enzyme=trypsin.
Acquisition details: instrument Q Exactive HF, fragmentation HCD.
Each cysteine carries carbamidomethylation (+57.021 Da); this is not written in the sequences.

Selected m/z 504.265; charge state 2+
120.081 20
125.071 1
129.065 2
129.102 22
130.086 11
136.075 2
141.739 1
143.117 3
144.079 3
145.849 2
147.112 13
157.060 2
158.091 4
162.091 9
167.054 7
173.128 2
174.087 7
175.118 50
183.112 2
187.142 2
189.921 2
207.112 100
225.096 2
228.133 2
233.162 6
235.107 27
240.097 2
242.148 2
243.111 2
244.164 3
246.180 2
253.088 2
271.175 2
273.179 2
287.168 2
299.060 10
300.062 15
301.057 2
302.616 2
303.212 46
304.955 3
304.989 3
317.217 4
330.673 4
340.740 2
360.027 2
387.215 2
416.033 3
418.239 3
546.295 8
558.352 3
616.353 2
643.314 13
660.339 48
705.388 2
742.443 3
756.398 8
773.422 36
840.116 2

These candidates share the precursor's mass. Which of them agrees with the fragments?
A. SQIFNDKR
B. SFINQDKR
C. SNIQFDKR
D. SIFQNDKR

SFINQDKR, candidate B. Matched b and y ions per candidate: 3 for A, 9 for B, 3 for C and 5 for D.

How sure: firm
Annotated peaks: a2 207.112; y1 175.118; y5 660.339; y2 303.212; y6 773.422; b2 235.107; Imm-F 120.081; y5-NH3 643.314; y4 546.295; y6-NH3 756.398; y1-NH3 158.091; y5++ 330.673; y3 418.239; IN internal 228.133; y6++ 387.215